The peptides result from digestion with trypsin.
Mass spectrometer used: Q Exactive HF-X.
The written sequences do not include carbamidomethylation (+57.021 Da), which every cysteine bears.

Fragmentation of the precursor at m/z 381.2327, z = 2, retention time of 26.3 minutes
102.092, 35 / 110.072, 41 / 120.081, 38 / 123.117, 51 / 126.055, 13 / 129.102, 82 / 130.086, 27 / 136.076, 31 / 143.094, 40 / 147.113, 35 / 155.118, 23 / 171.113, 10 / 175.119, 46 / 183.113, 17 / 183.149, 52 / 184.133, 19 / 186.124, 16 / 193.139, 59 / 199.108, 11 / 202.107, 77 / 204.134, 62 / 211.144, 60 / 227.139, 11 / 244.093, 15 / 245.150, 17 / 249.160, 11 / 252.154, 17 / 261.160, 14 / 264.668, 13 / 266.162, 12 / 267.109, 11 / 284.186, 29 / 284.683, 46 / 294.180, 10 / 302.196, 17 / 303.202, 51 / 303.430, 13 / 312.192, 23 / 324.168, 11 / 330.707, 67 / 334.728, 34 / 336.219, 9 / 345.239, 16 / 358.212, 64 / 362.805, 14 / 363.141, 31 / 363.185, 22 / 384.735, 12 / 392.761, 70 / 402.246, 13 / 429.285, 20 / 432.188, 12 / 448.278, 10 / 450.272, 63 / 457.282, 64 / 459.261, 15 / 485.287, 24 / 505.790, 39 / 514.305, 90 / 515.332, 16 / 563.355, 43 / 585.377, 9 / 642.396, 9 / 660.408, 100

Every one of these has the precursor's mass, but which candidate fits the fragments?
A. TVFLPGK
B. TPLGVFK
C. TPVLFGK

B. Matched b and y ions per candidate: 4 for A, 8 for B and 6 for C.

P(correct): 95%
Matched peaks: {"imm. F": 120.081, "y1-H2O": 129.102, "y1-NH3": 130.086, "y1": 147.113, "a2": 171.113, "b2": 199.108, "y2": 294.180, "b3": 312.192, "y6++": 330.707, "y4": 450.272, "int PLGVF": 514.305, "y5": 563.355, "y6": 660.408}